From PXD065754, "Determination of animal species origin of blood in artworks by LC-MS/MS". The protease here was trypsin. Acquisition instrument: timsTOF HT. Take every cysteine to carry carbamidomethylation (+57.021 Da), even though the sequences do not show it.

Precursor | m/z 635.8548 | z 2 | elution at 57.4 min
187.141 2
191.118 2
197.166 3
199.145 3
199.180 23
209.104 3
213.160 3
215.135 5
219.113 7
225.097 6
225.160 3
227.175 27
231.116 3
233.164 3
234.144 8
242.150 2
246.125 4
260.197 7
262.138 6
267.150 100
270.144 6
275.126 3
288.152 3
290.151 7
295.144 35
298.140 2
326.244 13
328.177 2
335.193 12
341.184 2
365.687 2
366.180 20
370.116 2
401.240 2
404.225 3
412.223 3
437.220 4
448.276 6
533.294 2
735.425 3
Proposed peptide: FFAAVSTVLTSK
Confidence: confident, 99%
PTMs: none | Matched intensity: 60% | Cleavages seen: 7 of 11 | Precursor neutral mass: 1269.695 Da | Stretches of unproven order: S6-V8, S11-K12
Marked peaks:
187.141 2 ?
191.118 2 internal-FA-CO
197.166 3 ?
199.145 3 ?
199.180 23 ?
209.104 3 ?
213.160 3 internal-VL
215.135 5 ?
219.113 7 internal-FA
225.097 6 ?
225.160 3 ?
227.175 27 ?
231.116 3 ?
233.164 3 ?
234.144 8 y2
242.150 2 internal-AAV
246.125 4 ?
260.197 7 ?
262.138 6 ?
267.150 100 a2
270.144 6 ?
275.126 3 ?
288.152 3 ?
290.151 7 internal-FAA
295.144 35 b2
298.140 2 ?
326.244 13 ?
328.177 2 ?
335.193 12 y3
341.184 2 ?
365.687 2 ?
366.180 20 b3
370.116 2 ?
401.240 2 internal-STVL
404.225 3 ?
412.223 3 ?
437.220 4 b4
448.276 6 y4
533.294 2 ?
735.425 3 y7